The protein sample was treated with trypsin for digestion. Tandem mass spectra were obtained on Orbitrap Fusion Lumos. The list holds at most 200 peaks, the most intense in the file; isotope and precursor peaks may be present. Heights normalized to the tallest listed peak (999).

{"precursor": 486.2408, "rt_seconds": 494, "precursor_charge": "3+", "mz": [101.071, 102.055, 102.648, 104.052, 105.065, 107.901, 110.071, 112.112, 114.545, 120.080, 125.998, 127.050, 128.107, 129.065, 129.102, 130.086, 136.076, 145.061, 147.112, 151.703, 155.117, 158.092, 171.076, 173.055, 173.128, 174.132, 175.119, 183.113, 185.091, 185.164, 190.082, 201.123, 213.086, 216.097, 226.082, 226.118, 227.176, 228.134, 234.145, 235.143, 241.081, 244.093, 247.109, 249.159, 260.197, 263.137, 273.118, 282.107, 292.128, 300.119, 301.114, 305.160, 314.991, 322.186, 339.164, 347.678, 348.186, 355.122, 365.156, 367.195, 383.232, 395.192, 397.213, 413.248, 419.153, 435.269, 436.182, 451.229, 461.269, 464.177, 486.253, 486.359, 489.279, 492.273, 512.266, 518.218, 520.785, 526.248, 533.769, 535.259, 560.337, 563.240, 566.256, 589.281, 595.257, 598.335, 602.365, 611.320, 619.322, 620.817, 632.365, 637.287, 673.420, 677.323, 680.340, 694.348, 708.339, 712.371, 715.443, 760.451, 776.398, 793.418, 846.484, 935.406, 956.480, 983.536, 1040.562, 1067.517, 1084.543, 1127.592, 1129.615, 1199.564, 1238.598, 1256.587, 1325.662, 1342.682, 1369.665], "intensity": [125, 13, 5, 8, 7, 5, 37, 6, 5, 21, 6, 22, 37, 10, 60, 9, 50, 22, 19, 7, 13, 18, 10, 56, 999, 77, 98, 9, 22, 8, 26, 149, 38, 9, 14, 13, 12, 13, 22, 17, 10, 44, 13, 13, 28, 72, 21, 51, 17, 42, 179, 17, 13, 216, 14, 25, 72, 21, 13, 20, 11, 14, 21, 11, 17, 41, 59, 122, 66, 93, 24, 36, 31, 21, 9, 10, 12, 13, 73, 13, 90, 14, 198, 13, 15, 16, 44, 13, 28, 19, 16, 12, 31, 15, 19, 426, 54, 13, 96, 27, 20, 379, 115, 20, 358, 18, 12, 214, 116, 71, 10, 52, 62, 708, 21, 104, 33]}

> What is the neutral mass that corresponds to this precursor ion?
1455.701 Da, the result of (m/z minus 1.00728) times 3.

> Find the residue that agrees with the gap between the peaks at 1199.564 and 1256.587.
Observed difference: 57.023. Matching residue: glycine (G). Residue mass: 57.021.

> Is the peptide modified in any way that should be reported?
No modifications to list.

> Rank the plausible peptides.
SLGDQYVKDEFR - confident, 99%

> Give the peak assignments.
101.071,Imm-Q
102.055,Imm-E
120.080,Imm-F
136.076,Imm-Y
145.061,internal-GD-CO
158.092,y1-NH3
173.055,internal-GD
173.128,a2
174.132,a2 13C
175.119,y1
183.113,b2-H2O
201.123,b2
216.097,internal-DQ-CO
226.118,y3^2+
235.143,internal-YV-CO
244.093,internal-DQ
263.137,internal-YV
292.128,internal-QY
301.114,internal-GDQ
305.160,y2-NH3
322.186,y2
339.164,y5-NH3^2+
347.678,y5^2+
397.213,y6^2+
451.229,y3
464.177,internal-GDQY
533.769,y8-H2O^2+
566.256,y4
677.323,y5-NH3
694.348,y5
776.398,y6-NH3
793.418,y6
956.480,y7
1067.517,y8-NH3
1084.543,y8
1199.564,y9
1256.587,y10
1369.665,y11

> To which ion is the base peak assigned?
At m/z 173.128: a2, corresponding to the first 2 residues (SL), charge 1+, minus CO.

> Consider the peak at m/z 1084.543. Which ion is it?
The ion y8 accounts for m/z 1084.543: the last 8 residues (QYVKDEFR), charge 1+.

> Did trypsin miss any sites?
The missed-cleavage count is 1, with no cut after K8.

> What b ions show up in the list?
b2.